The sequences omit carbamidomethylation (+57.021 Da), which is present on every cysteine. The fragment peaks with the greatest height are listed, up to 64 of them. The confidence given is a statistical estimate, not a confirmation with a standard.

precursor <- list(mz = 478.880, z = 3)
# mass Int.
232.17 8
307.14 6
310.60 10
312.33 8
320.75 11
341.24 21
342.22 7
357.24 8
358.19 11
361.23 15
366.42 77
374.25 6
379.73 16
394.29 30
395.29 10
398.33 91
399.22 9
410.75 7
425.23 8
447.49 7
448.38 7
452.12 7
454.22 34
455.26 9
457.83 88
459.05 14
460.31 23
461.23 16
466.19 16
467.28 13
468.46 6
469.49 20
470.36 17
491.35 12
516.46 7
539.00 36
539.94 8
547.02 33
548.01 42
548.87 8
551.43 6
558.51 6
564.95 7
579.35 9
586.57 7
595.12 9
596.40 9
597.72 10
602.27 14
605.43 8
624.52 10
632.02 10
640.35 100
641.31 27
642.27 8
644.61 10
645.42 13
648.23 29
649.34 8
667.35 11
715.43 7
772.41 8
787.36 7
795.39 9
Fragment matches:
  307.14 y2
  320.75 y4++
  357.24 b3
  394.29 y5++
  398.33 b7++
  454.22 y3
  455.26 y3 isotope
  491.35 b8++
  564.95 b9++
  605.43 y9++
  640.35 y4
  641.31 y4 isotope
  648.23 b6
  649.34 b6 isotope
  787.36 y5
  795.39 b7
Leading candidate: KPMGAYM(ox)WFCK
Probability: 0.99
PTMs: oxidation on M7
Chemical formula: C66H95N15O15S3
Monoisotopic mass: 1433.6294 Da
Matched intensity: 35%
Protein match: HMG box domain-containing protein (CHLRE_11g480950v5, A0A2K3D8P5)
Location: 81-91
Species: Chlamydomonas reinhardtii
Measured neutral mass: 1433.618 Da

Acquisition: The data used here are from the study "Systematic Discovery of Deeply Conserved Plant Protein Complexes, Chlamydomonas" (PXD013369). Species of origin: Chlamydomonas reinhardtii. Sample conditions: run type: fraction series; strain: UTEX 2337 (cell wall-less); material: whole cells; extract: nuclear extract (CelLytic PN kit); method: size exclusion fractionation (BioSep-SEC-s4000), Orbitrap Fusion; fraction: 34. The peptides come from proteins digested with trypsin. Low-resolution MS/MS; allow 0.5 m/z on fragment masses.